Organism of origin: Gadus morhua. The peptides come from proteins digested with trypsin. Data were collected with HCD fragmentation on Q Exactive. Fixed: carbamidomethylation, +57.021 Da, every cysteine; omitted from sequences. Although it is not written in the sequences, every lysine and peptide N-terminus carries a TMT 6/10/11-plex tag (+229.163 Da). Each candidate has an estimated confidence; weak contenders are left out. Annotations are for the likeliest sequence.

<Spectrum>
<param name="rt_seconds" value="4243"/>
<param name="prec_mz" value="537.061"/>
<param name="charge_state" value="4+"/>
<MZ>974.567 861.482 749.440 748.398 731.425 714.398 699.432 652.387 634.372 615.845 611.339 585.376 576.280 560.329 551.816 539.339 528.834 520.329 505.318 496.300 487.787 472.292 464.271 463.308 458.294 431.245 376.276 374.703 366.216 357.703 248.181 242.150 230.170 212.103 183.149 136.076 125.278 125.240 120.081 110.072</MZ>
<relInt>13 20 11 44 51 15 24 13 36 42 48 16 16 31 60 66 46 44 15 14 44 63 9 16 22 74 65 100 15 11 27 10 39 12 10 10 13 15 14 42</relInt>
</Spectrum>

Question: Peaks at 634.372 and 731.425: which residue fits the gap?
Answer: Peak-to-peak difference 97.053; matches proline (P), residue mass 97.053.

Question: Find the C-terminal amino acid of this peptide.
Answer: K (lysine).

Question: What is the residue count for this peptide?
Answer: 15 residues long.

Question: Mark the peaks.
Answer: immonium H at 110.072 | immonium F at 120.081 | immonium Y at 136.076 | PN internal at 212.103 | whole tag at 230.170 | LQ internal at 242.150 | y5-NH3 2+ at 357.703 | y5 2+ at 366.216 | b4 2+ at 374.703 | y1 at 376.276 | b5 2+ at 431.245 | y2 at 463.308 | b2 at 464.271 | b6 2+ at 487.787 | y3 at 520.329 | b7 2+ at 551.816 | b3 at 611.339 | b8 2+ at 615.845 | y4 at 634.372 | y5-NH3 at 714.398 | y5 at 731.425 | b4 at 748.398 | b5 at 861.482 | b6 at 974.567

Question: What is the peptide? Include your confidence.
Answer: {"AYFHLLQQIAPNGSK": "99%"}